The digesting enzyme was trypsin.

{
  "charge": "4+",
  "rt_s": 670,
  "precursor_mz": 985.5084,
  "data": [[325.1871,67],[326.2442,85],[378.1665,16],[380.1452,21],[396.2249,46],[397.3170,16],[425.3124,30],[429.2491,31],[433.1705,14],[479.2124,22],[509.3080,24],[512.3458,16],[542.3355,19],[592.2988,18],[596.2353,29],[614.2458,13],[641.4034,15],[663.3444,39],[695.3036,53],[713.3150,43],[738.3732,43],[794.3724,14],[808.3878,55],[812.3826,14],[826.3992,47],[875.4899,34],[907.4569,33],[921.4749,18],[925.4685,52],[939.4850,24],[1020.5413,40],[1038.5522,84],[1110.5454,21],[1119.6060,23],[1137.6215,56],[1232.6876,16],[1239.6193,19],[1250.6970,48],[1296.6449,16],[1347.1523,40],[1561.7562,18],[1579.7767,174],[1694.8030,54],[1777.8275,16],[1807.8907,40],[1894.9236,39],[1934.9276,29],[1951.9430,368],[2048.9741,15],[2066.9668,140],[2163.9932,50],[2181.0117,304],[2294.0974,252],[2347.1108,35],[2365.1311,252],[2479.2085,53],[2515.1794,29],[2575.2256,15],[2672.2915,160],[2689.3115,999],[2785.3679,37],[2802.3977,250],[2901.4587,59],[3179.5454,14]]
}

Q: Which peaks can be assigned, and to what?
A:
663.3444: y5
1579.7767: y12
1694.8030: y13
1807.8907: y14
1894.9236: y15
1951.9430: y16
2066.9668: y17
2181.0117: y18
2294.0974: y19
2365.1311: y20
1239.6193: y21++
1296.6449: y22++
2689.3115: y23
2802.3977: y24
2901.4587: y25
3179.5454: y27
326.2442: b3
425.3124: b4
512.3458: b5
875.4899: b8
1038.5522: b9
1137.6215: b10
1250.6970: b11
939.4850: y7-NH3
1561.7562: y12-H2O
1934.9276: y16-NH3
2048.9741: y17-H2O
2163.9932: y18-NH3
2347.1108: y20-H2O
2575.2256: y22-NH3
2672.2915: y23-NH3
2785.3679: y24-NH3
641.4034: b6-H2O
1020.5413: b9-H2O
1119.6060: b10-H2O
1232.6876: b11-H2O
397.3170: a4
325.1871: int. LPN
378.1665: int. DYV
380.1452: int. TDY
396.2249: int. PNLA
479.2124: int. TDYV
509.3080: int. PNLAL

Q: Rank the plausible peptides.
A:
#1 LVIVSFTDYVLPNLALNDGSLDANYFQHRPYLDR (99%)

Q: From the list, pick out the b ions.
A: b3, b4, b5, b8, b9, b10 and b11.